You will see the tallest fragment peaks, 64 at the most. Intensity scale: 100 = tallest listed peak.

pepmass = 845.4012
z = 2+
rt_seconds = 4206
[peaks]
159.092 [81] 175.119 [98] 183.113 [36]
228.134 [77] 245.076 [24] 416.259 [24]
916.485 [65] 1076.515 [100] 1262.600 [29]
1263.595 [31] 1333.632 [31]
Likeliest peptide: GAVEAWC[Carbamidomethyl]GSAEGVLQR
Confidence in the match: 0.90
Modified residues: carbamidomethylation on C7
Elemental formula: C71H112N22O24S
Mass error: -3.7 ppm
Order not shown by the fragments: G1-V3, G8-V13, L14-Q15
Fragment annotation: y1 = 175.119 | y3 = 416.259 | y9 = 916.485 | y10 = 1076.515 | y11 = 1262.600 | y12 = 1333.632 | b3 = 228.134 | immonium W = 159.092 | y11 isotope = 1263.595

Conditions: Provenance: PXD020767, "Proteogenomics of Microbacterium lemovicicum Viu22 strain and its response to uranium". The sample was obtained from Microbacterium sp. LEw-1055. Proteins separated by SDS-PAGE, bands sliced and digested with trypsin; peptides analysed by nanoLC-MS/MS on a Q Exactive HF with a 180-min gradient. Sample conditions: strain: Viu22. Digest: trypsin. Measured on Q Exactive HF.